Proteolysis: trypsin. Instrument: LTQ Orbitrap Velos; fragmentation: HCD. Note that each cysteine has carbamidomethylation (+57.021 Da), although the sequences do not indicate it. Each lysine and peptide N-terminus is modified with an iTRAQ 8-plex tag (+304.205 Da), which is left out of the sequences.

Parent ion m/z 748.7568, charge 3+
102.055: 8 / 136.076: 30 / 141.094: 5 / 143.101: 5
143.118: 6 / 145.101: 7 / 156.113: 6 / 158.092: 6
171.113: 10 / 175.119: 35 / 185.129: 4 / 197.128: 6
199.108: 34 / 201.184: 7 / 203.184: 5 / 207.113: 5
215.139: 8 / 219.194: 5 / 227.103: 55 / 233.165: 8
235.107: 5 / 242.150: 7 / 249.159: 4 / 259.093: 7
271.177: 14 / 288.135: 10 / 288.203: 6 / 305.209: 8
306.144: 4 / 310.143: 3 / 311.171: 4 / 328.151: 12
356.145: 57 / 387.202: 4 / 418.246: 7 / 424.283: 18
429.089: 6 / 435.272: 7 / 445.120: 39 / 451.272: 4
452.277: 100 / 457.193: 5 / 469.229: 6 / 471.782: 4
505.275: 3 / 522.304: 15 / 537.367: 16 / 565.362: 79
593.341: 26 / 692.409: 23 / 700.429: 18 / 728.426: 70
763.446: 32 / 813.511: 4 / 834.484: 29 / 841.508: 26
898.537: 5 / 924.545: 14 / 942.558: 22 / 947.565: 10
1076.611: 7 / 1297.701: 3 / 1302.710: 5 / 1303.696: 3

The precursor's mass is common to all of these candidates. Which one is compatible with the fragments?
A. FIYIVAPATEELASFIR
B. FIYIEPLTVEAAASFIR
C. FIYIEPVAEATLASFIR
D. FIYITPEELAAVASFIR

FIYITPEELAAVASFIR, option D. The number of matched b and y ions is 10 for A, 9 for B, 9 for C and 17 for D.

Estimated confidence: 99%
Peak labels: {"102.055": "immonium E", "136.076": "immonium Y", "143.118": "AV-CO internal", "158.092": "y1-NH3", "171.113": "AV internal", "175.119": "y1", "185.129": "LA internal", "197.128": "IT-H2O internal", "199.108": "TP internal", "207.113": "SF-CO internal", "215.139": "IT internal", "227.103": "PE internal", "235.107": "SF internal", "242.150": "AAV internal", "259.093": "EE internal", "271.177": "y2-NH3", "288.135": "ASF-H2O internal", "288.203": "y2", "305.209": "tag ion", "306.144": "ASF internal", "310.143": "TPE-H2O internal", "328.151": "TPE internal", "356.145": "PEE internal", "418.246": "y3-NH3", "424.283": "a1", "435.272": "y3", "452.277": "b1", "457.193": "TPEE internal", "469.229": "PEEL internal", "505.275": "y4-NH3", "522.304": "y4", "537.367": "a2", "565.362": "b2", "593.341": "y5", "692.409": "y6", "700.429": "a3", "728.426": "b3", "763.446": "y7", "813.511": "a4", "834.484": "y8", "841.508": "b4", "924.545": "b5-H2O", "942.558": "b5", "947.565": "y9", "1076.611": "y10", "1297.701": "b8", "1302.710": "y12", "1303.696": "y12 isotope"}